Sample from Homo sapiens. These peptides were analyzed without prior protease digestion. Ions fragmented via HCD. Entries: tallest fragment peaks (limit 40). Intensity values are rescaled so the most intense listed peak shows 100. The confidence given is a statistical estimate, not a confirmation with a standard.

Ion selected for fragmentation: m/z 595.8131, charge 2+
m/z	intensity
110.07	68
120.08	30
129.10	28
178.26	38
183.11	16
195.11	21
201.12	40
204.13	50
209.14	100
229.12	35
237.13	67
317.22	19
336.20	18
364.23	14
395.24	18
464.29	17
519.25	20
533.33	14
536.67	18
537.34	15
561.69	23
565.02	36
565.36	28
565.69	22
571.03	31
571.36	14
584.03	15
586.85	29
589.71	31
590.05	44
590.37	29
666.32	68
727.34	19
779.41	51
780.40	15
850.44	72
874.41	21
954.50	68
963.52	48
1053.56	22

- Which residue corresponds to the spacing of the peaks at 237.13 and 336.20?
  The separation is 99.07, consistent with valine (V) at residue mass 99.07.

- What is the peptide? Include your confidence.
  HVVEFDFLGK
Confidence in the match: 0.99
Alternative assignments: none

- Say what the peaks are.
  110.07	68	Imm-H
120.08	30	Imm-F
129.10	28	y1-H2O
178.26	38	?
183.11	16	?
195.11	21	?
201.12	40	?
204.13	50	y2
209.14	100	a2
229.12	35	?
237.13	67	b2
317.22	19	y3
336.20	18	b3
364.23	14	?
395.24	18	?
464.29	17	y4
519.25	20	?
533.33	14	?
536.67	18	?
537.34	15	?
561.69	23	?
565.02	36	?
565.36	28	?
565.69	22	?
571.03	31	?
571.36	14	?
584.03	15	?
586.85	29	?
589.71	31	?
590.05	44	?
590.37	29	?
666.32	68	?
727.34	19	b6
779.41	51	?
780.40	15	?
850.44	72	?
874.41	21	b7
954.50	68	y8
963.52	48	?
1053.56	22	y9

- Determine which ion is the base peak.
  At m/z 209.14 the ion is a2, which denotes the first 2 residues (HV), charge 1+, minus CO.

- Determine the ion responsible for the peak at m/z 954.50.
  m/z 954.50: y8, the last 8 residues (VEFDFLGK), charge 1+.

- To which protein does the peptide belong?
  DNA topoisomerase I, mitochondrial (TOP1MT, Q969P6), residues 359 to 368.

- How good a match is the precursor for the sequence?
  The expected m/z is 595.8139, making the error -1.3 ppm.